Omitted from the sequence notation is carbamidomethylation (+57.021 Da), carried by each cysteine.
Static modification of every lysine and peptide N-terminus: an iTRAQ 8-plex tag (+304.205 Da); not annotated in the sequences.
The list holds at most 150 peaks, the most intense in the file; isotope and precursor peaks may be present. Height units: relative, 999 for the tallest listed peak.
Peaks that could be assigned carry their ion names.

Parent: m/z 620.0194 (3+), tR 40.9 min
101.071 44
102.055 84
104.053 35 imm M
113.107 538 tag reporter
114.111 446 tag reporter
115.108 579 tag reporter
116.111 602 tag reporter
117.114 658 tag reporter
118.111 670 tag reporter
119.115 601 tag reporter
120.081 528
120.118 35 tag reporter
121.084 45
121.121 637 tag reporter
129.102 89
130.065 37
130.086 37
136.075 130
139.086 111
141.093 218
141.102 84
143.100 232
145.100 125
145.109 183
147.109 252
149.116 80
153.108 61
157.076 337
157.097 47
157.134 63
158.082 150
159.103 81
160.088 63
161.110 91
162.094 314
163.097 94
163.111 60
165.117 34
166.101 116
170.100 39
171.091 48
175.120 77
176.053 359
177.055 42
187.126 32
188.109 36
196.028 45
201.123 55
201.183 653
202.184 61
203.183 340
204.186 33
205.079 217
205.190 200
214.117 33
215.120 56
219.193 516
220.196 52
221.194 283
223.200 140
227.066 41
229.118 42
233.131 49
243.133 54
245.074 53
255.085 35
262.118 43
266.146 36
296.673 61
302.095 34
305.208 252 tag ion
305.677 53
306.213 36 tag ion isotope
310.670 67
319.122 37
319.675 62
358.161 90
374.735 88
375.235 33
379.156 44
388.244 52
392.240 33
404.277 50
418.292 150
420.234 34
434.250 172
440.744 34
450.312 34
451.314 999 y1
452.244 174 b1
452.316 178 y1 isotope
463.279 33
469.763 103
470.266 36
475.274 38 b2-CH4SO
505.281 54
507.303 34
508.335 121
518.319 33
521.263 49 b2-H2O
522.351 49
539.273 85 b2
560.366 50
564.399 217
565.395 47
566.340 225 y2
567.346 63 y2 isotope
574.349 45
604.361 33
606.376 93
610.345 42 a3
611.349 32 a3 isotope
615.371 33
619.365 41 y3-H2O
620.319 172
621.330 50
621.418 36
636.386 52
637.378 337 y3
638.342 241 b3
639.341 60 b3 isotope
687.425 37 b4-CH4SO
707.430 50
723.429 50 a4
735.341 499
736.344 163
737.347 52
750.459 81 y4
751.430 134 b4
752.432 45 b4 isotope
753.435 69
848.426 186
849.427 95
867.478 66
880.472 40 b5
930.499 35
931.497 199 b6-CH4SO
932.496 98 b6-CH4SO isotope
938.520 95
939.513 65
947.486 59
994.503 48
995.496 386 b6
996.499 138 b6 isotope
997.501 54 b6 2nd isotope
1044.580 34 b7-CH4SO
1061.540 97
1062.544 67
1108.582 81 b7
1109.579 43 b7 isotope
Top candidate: M(ox)SVLQ(deam)DLIADK
How sure: almost certain
PTMs: oxidation on M1 and deamidation on Q5; Theoretical neutral mass: 1857.0379 Da; Precursor mass error: -0.8 ppm; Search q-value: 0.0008; Source protein: Photosystem II extrinsic protein (psbQ, B0JWU3); Protein's organism: Microcystis aeruginosa; Neutral mass: 1857.036 Da

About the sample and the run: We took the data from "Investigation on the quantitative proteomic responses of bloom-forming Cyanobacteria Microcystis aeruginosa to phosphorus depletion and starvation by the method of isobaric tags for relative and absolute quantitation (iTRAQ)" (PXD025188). This one is from Microcystis aeruginosa. Experimental condition: strain: FACHB-905; material: cells; medium: BG-11 with varied phosphorus; time: 7 days; mixed conditions: phosphorus 5.4 mg/L (2 replicates), 0.054 mg/L (3 replicates), 0 mg/L (3 replicates); fraction: SCX fraction 6. Protein cleavage by trypsin. Acquisition details: instrument Q Exactive HF, fragmentation HCD.